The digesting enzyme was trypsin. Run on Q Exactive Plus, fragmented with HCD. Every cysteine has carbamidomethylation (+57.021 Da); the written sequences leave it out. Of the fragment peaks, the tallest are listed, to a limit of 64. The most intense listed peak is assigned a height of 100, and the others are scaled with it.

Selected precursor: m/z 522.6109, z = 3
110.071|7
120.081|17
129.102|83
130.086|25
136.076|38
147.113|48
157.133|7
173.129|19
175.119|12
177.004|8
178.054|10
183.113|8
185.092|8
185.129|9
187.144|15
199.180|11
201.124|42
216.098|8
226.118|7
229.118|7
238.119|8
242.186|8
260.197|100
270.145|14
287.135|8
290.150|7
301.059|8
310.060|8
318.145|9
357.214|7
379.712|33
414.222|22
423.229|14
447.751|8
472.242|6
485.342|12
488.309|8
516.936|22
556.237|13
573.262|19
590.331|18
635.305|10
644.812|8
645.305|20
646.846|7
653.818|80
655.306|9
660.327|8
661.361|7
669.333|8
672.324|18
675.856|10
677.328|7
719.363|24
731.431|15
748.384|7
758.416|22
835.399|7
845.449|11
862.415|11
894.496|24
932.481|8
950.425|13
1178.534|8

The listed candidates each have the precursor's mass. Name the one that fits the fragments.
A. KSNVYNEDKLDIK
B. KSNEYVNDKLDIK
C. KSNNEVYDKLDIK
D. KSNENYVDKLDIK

Which one? C, KSNNEVYDKLDIK.

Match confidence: 99%
Peak assignments: y2 at 260.197, y1-H2O at 129.102, b11²⁺ at 653.818, y1 at 147.113, Imm-Y at 136.076, y1-NH3 at 130.086, y7 at 894.496, y12²⁺ at 719.363, precursor-NH3³⁺ at 516.936, b11-NH3²⁺ at 645.305, b5 at 573.262, b6 at 672.324, y6 at 731.431, b5-NH3 at 556.237, b8 at 950.425, y11²⁺ at 675.856, b6-NH3 at 655.306, y7²⁺ at 447.751, y2-H2O at 242.186, b11-H2O²⁺ at 644.812, y4 at 488.309, b5²⁺ at 287.135, EV internal at 229.118, b7 at 835.399, y3-H2O at 357.214, DKLD internal at 472.242
Looks chimeric with: LSSPATLNSR (2+), giving y1 at 175.119, b2 at 201.124, y6 at 661.361, y7 at 758.416, y8 at 845.449, y9 at 932.481